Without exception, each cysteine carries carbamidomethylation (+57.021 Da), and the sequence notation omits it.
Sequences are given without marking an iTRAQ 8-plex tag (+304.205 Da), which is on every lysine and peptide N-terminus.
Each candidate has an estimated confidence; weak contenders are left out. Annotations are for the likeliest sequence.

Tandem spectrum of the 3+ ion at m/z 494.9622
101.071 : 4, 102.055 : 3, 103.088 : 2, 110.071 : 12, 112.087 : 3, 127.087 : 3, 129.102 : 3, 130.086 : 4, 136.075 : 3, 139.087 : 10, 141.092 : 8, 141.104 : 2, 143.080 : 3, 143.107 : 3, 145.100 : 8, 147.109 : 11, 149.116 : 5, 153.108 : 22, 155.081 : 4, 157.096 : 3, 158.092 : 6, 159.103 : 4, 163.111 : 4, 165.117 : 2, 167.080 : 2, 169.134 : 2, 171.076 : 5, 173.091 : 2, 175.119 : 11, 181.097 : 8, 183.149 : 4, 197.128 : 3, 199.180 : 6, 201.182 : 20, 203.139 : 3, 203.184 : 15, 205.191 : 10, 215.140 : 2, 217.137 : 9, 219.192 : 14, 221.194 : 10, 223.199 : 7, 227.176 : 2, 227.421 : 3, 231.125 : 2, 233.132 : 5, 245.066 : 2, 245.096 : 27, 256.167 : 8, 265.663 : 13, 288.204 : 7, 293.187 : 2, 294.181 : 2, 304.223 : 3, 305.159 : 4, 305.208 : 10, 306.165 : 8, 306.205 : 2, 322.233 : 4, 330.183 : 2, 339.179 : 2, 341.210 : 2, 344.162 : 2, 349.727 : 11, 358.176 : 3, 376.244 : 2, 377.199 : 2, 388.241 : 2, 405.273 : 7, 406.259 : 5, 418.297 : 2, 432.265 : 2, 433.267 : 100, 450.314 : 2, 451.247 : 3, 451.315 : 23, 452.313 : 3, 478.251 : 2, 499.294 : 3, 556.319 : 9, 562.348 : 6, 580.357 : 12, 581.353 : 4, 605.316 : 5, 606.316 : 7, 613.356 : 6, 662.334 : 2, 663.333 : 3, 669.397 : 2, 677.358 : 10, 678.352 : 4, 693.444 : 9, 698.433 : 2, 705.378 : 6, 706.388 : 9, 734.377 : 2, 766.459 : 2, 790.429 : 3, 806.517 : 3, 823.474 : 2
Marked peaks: 451.315: y1 +K; 580.357: y2 +E; 693.444: y3 +L; 806.517: y4 +I; 433.267: b1 +Q; 677.358: b3 +PM[+15.9949]; 790.429: b4 +I; 562.348: y2-H2O; 613.356: b3-CH4SO; 405.273: a1; 358.176: int PM[+15.9949]I; 101.071: Q immonium; 102.055: E immonium
Call: QPM[+15.9949]ILEK
Confidence: firm, 98%
Competing matches: -
Modified residues: oxidation on M3; Calculated mass: 1481.8737 Da; Bonds covered: 5 of 6; Residues the ladder does not order: P2-M3

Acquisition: This sample is of Capra hircus origin. Conditions of this sample: strain: Anhui white goat; material: ovary; itraq mix: prepubertal and pubertal ovaries. The proteins underwent trypsin digestion. Instrument for these spectra: Q Exactive HF.